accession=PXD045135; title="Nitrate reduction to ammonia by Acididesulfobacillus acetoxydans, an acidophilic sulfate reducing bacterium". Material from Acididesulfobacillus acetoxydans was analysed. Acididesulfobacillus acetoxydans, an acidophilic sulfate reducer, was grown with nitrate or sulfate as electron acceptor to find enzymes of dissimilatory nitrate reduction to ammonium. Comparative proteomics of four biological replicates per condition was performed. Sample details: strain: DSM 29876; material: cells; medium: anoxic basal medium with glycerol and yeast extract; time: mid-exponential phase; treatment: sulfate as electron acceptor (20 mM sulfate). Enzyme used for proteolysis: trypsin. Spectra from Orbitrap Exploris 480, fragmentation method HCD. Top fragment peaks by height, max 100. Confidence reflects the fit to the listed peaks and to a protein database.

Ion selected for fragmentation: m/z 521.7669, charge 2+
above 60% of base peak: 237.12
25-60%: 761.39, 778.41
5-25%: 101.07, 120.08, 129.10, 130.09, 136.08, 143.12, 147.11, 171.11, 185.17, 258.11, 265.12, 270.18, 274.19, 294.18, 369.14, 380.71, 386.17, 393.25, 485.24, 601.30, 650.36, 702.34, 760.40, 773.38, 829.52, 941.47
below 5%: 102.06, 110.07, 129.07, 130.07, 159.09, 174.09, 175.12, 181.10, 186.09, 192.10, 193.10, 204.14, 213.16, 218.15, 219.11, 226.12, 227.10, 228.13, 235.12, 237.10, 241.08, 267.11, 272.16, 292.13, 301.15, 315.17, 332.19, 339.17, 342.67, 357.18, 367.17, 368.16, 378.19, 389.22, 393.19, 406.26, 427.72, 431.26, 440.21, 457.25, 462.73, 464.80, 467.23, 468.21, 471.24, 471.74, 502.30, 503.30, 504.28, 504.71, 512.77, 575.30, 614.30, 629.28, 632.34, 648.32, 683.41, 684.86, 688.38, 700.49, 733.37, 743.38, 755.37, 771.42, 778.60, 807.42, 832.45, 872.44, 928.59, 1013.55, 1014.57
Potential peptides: {"TYQEQVFK": "very strong, 99%"}
Mods: none
Theoretical neutral mass: 1041.5131 Da
Precursor error: +5.9 ppm
Intensity explained: 60%
Backbone bonds with an ion: 6 of 7
Protein match: Tyrosine--tRNA ligase (tyrS, A0A8S0XV30)
Residues: 164-171
Residues whose order the peaks leave open: E4-Q5
Ion assignments: 101.07 [Q immonium], 102.06 [E immonium], 120.08 [F immonium], 129.10 [y1-H2O], 130.09 [y1-NH3], 136.08 [Y immonium], 147.11 [y1], 228.13 [int. QV], 237.12 [a2], 265.12 [b2], 292.13 [int. YQ], 294.18 [y2], 339.17 [int. EQV-H2O], 357.18 [int. EQV], 368.16 [int. QEQ-H2O], 380.71 [y6-H2O++], 386.17 [int. QEQ], 393.25 [y3], 462.73 [y7-NH3++], 471.24 [y7++], 471.74 [y7++ M+1], 485.24 [int. QEQV], 512.77 [parent-H2O++], 650.36 [y5], 760.40 [y6-H2O], 761.39 [y6-NH3], 778.41 [y6], 941.47 [y7]
Probable co-eluting peptide: GAEHPHLAQKPEVWAVQGK, 4+, precursor 521.28. Ions: 129.07 [b2], 204.14 [y2], 258.11 [b3], 332.19 [y3], 431.26 [y4], 502.30 [y5], 629.28 [b6], 688.38 [y6], 1013.55 [y9]